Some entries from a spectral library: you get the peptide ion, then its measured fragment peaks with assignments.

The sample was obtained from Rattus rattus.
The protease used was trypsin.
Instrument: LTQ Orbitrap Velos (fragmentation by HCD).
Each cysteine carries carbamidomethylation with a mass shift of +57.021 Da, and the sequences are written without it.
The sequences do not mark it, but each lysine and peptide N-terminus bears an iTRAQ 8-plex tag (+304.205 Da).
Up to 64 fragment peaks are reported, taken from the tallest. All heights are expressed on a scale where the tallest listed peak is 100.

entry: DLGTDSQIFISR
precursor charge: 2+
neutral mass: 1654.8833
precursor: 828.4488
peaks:
{101.071, 7} (Imm-Q), {112.087, 6} (Imm-R-NH3), {130.061, 5}, {136.076, 4}, {139.087, 6}, {141.094, 10}, {143.101, 9}, {145.103, 8},
{147.109, 8}, {149.116, 5}, {157.098, 5}, {158.092, 11} (y1-NH3), {159.104, 7}, {161.111, 6}, {163.111, 6}, {175.119, 45} (y1),
{183.113, 4} (internal IS-H2O), {201.124, 7} (internal IS), {201.184, 38}, {203.066, 4} (internal DS), {203.184, 24}, {205.191, 16}, {216.098, 23} (internal SQ), {217.082, 4} (internal TD),
{219.194, 11}, {221.194, 7}, {233.165, 13} (internal IF-CO), {242.150, 4} (internal QI), {245.125, 16} (y2-NH3), {256.093, 6}, {261.160, 11} (internal IF), {262.151, 13} (y2),
{287.143, 4}, {305.209, 5} (cleaved tag), {313.113, 4} (internal DSQ-H2O), {322.237, 6}, {329.181, 17} (internal SQI), {331.125, 6} (internal DSQ), {358.208, 5} (y3-NH3), {361.134, 6} (internal GTDS),
{369.175, 4}, {375.236, 8} (y3), {387.188, 7} (internal LGTD), {419.233, 4}, {420.236, 100} (b1), {444.210, 4} (internal DSQI), {445.120, 12}, {471.183, 5},
{476.251, 6} (internal SQIF), {489.194, 5}, {505.278, 5} (y4-NH3), {522.304, 13} (y4), {533.321, 10} (b2), {584.268, 8}, {590.342, 5} (b3), {602.277, 6},
{635.388, 6} (y5), {806.415, 8} (b5), {832.470, 5} (y7-H2O), {850.478, 48} (y7), {965.508, 4} (y8), {1021.508, 7} (b7), {1123.578, 5} (y10), {1236.662, 12} (y11)
Probability: 99%

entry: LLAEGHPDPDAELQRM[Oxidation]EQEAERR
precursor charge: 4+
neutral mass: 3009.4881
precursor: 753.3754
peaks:
{102.055, 4} (Imm-E), {110.072, 100} (Imm-H), {112.087, 5} (Imm-R-NH3), {143.101, 4}, {145.108, 4}, {166.114, 4} (y2(2+)), {167.093, 22} (internal GH-CO), {175.119, 76} (y1),
{178.061, 4}, {185.092, 10} (internal PD-CO), {195.088, 11} (internal GH), {201.185, 7}, {213.087, 15} (internal PD), {305.212, 7} (cleaved tag), {331.221, 8} (y2), {390.301, 7} (a1),
{418.294, 53} (b1), {449.276, 31}, {463.273, 16} (b6(2+)), {480.257, 5}, {503.383, 5} (a2), {531.379, 40} (b2), {569.314, 20} (b8(2+)), {602.416, 28} (b3),
{603.968, 18}, {625.303, 7} (y15(3+)), {674.663, 4}, {690.856, 4}, {698.355, 4}, {721.356, 10}, {731.459, 29} (b4), {733.373, 4},
{737.632, 6}, {737.883, 4}, {769.391, 9}, {788.481, 75} (b5), {790.400, 4}, {790.895, 10}, {799.407, 18} (y13-CH4SO(2+)), {818.392, 8},
{818.884, 6}, {827.399, 25} (b19(3+)), {831.407, 6} (y13(2+)), {859.396, 5}, {875.432, 22}, {884.437, 5}, {888.428, 8}, {896.444, 11},
{896.937, 34}, {898.548, 5}, {905.448, 49} (y15-CH4SO(2+)), {907.426, 4}, {907.924, 5}, {925.544, 13} (b6), {926.534, 4} (b6 iso1), {928.941, 9} (y15-NH3(2+)),
{933.441, 9}, {937.447, 12} (y15(2+)), {981.468, 6}, {1002.479, 4}, {1002.972, 12}, {1011.484, 11}, {1034.990, 4}, {1137.625, 4} (b8)
Probability: 99%

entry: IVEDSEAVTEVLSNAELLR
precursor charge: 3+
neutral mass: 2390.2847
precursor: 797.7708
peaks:
{102.055, 18} (Imm-E), {143.118, 6}, {145.102, 5}, {175.119, 44} (y1), {183.113, 18} (internal VT-H2O), {199.072, 11} (internal SE-H2O), {201.124, 13} (internal VT), {201.184, 7},
{203.103, 10} (internal TE-CO), {213.087, 8} (internal TE-H2O), {217.082, 5} (internal SE), {219.194, 8}, {231.098, 30} (internal TE), {254.150, 19}, {288.203, 15} (y2), {301.158, 9},
{305.210, 9} (cleaved tag), {312.155, 6} (internal VTE-H2O), {314.098, 6}, {315.130, 7} (internal NAE), {330.166, 11} (internal VTE), {390.298, 5} (a1), {401.287, 22} (y3), {402.162, 7} (internal SNAE),
{404.278, 6}, {415.730, 8}, {418.294, 65} (b1), {424.735, 8}, {429.089, 8}, {445.120, 40}, {451.316, 5}, {480.252, 26},
{489.256, 14}, {515.247, 7}, {517.362, 41} (b2), {524.775, 20}, {530.331, 14} (y4), {551.347, 5}, {574.311, 6}, {601.367, 16} (y5),
{615.829, 20}, {624.834, 16}, {646.405, 21} (b3), {680.350, 11}, {698.417, 7}, {715.410, 31} (y6), {738.890, 6}, {761.432, 39} (b4),
{785.422, 6} (y7-NH3), {802.443, 100} (y7), {830.453, 17} (b5-H2O), {848.463, 20} (b5), {898.504, 6} (y8-NH3), {915.526, 76} (y8), {931.488, 12}, {949.507, 5} (a6),
{959.496, 9} (b6-H2O), {977.506, 71} (b6), {1014.594, 32} (y9), {1030.534, 5} (b7-H2O), {1048.544, 84} (b7), {1143.638, 12} (y10), {1147.610, 16} (b8), {1244.684, 12} (y11)
Probability: 99%

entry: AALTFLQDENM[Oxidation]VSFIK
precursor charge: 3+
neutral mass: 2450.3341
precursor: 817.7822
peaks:
{101.071, 8} (Imm-Q), {110.071, 8}, {129.102, 7}, {136.075, 6}, {139.087, 6}, {141.094, 16}, {143.101, 17}, {145.104, 18},
{147.109, 13}, {149.117, 8}, {159.104, 8}, {161.111, 8}, {163.111, 7}, {175.119, 9}, {181.061, 14}, {198.088, 9},
{201.184, 62}, {203.184, 35}, {205.191, 19}, {207.113, 9} (internal SF-CO), {215.122, 9}, {219.117, 11}, {219.195, 34}, {221.195, 19},
{223.202, 12}, {226.083, 14}, {227.067, 10} (internal DE-H2O), {233.132, 7}, {233.165, 12}, {235.108, 11} (internal SF), {242.151, 11} (internal LQ), {244.093, 20} (internal QD),
{245.078, 11} (internal DE), {249.122, 7} (internal TF), {262.086, 16} (internal NM[Oxidation]), {304.228, 7}, {305.210, 19} (cleaved tag), {316.135, 7}, {322.207, 16}, {348.251, 8} (a1),
{357.177, 9} (internal LQD), {359.120, 8} (internal DEN), {376.247, 100} (b1), {395.742, 11}, {419.289, 15} (a2), {435.271, 7}, {442.158, 6}, {445.120, 19},
{447.285, 100} (b2), {451.316, 82} (y1), {532.374, 15} (a3), {560.368, 69} (b3), {564.401, 30} (y2), {617.381, 9}, {643.405, 75} (b4-H2O), {661.417, 52} (b4),
{711.469, 13} (y3), {780.488, 16} (y4-H2O), {790.476, 32} (b5-H2O), {798.502, 25} (y4), {808.486, 48} (b5), {893.582, 7} (a6), {921.570, 23} (b6), {1049.629, 9} (b7)
Probability: 99%